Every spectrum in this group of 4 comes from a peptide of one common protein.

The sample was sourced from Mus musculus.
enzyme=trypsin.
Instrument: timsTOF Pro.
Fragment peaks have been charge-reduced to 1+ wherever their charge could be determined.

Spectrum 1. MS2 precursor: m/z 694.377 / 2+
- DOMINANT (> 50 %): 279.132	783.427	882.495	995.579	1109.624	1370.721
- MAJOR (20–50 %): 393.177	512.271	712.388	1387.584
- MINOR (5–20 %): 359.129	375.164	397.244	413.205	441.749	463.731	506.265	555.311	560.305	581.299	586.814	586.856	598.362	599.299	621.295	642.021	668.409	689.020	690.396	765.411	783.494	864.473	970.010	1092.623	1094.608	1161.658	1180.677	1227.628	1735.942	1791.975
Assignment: DPK[Lactyl]VSLAVLNPY (0.90)
Annotation: y2 279.132; y3 393.177; y4 506.265; b3 413.205; b4 512.271; b5 599.299; b6 712.388; b7 783.427; b8 882.495; b8++ 441.749; b9 995.579; b10 1109.624; b10++ 555.311; y3-H2O 375.164; b5-H2O 581.299; b7-H2O 765.411; b8-H2O 864.473; internal PK[Lactyl]V 397.244

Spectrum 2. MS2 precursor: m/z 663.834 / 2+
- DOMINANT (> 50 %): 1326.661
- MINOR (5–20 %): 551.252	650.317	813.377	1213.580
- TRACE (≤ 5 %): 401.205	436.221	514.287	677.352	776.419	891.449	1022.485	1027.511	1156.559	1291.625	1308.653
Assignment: IGEK[hydroxyisobutyryl]YVDMSAK (0.90)
Annotation: y4 436.221; y5 551.252; y6 650.317; y7 813.377; y8 1027.511; y9 1156.559; y10 1213.580; b4 514.287; b5 677.352; b6 776.419; b7 891.449; b8 1022.485; parent 1326.661; internal GEK[hydroxyisobutyryl] 401.205

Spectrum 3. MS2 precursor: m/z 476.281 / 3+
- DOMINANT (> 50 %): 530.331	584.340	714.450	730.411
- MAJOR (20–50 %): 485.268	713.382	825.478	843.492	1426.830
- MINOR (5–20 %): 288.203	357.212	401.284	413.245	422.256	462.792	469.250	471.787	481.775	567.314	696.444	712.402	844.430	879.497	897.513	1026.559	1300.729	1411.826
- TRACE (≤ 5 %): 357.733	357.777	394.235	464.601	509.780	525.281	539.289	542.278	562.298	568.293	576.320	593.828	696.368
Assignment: KLDQVEK[Propionyl]ELLR (0.90)
Annotation: y2 288.203; y3 401.284; y4 530.331; y5 714.450; y5++ 357.733; y6 843.492; y6++ 422.256; y7++ 471.787; b3 357.212; b4 485.268; b5 584.340; b6 713.382; b7 897.513; b8 1026.559; y5-H2O 696.444; y6-H2O 825.478; y6-H2O++ 413.245; b5-NH3 567.314; b6-NH3 696.368; b7-H2O 879.497; parent 1426.830; internal VEK[Propionyl]E 542.278

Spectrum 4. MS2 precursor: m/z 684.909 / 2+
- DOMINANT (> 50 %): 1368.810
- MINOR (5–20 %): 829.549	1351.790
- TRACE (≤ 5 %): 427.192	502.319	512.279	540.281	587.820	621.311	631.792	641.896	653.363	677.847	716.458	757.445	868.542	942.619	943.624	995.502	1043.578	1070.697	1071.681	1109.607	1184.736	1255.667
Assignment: SPNQILK[hydroxyisobutyryl]LEIK (0.90)
Annotation: y4 502.319; y5 716.458; y6 829.549; y7 942.619; y8 1070.697; y9 1184.736; b4 427.192; b5 540.281; b6 653.363; b9 1109.607; parent 1368.810

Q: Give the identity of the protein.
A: ATP synthase peripheral stalk subunit OSCP, mitochondrial (Atp5po, Q9DB20).

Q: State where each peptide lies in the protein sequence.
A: KLDQVEKELLR (54-64), DPKVSLAVLNPY (71-82), SPNQILKLEIK (166-176), IGEKYVDMSAK (189-199).

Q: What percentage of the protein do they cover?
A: A total of 45 of 213 residues (21%).